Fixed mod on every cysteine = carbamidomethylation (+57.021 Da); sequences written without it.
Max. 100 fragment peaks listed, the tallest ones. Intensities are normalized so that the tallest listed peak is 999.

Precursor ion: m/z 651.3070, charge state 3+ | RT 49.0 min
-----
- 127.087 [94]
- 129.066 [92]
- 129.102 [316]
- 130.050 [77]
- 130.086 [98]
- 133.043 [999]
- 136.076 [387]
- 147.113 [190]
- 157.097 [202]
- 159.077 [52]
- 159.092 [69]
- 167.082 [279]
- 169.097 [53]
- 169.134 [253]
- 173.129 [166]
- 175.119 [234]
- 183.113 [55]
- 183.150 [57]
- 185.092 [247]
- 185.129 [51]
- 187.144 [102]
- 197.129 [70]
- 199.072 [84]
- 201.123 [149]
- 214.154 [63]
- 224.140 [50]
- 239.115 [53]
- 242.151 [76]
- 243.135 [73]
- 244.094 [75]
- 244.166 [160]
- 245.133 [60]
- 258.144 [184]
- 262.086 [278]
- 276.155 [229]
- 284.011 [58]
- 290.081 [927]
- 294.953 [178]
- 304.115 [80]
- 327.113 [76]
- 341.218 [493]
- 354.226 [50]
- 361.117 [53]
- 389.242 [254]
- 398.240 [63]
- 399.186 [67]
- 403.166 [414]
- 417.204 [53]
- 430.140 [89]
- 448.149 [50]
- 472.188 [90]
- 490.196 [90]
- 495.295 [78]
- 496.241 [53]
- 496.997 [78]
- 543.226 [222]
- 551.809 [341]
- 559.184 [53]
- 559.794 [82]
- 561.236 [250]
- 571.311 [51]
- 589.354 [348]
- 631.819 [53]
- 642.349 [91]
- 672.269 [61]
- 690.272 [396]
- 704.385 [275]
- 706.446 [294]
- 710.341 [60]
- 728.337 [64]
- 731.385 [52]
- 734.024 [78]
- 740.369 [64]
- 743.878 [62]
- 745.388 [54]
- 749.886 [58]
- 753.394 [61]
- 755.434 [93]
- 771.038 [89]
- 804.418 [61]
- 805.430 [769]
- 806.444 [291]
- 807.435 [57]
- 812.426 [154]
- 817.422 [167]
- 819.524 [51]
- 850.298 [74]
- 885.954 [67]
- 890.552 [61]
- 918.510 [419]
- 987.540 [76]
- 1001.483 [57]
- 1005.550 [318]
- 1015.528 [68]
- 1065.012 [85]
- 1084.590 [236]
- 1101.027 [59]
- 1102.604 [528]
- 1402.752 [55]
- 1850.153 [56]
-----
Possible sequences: {"CELSAECPSLTDSLLEK": 0.99}
Modifications: only the fixed ones | Calculated mass: 1950.8914 Da | Share of listed intensity explained: 62% | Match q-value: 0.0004 | Protein: Beta-crystallin B3 (CRYBB3, P26998) | Residues: 39-55 | Organism: Homo sapiens | Observed mass: 1950.899 Da | Residues whose order the peaks leave open: C1-E2, S13-L14
Annotation: [(133.043, "a1+"), (290.081, "b2+"), (805.430, "y7+"), (1102.604, "y10+"), (918.510, "y8+"), (403.166, "b3+"), (690.272, "b6+"), (589.354, "y5+"), (551.809, "y10++"), (1005.550, "y9+"), (129.102, "y1-H2O+"), (167.082, "int. PS-H2O"), (262.086, "a2+"), (704.385, "y6+"), (389.242, "y3+"), (561.236, "b5+"), (185.092, "int. PS"), (1084.590, "y10-H2O+"), (276.155, "y2+"), (543.226, "b5-H2O+"), (157.097, "int. PS-CO"), (147.113, "y1+"), (258.144, "y2-H2O+"), (173.129, "int. LS-CO"), (201.123, "int. LS"), (130.086, "y1-NH3+"), (490.196, "b4+"), (472.188, "b4-H2O+"), (304.115, "int. TDS"), (987.540, "y9-H2O+"), (850.298, "b7+"), (243.135, "int. EL"), (672.269, "b6-H2O+"), (183.113, "int. LS-H2O"), (631.819, "y11++"), (361.117, "int. AEC"), (159.077, "int. SA"), (448.149, "int. SAEC")]

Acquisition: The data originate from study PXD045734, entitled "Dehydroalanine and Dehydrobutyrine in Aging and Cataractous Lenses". The sample originates from Homo sapiens. The peptides result from digestion with trypsin. MS2 spectra: HCD, acquired on Q Exactive.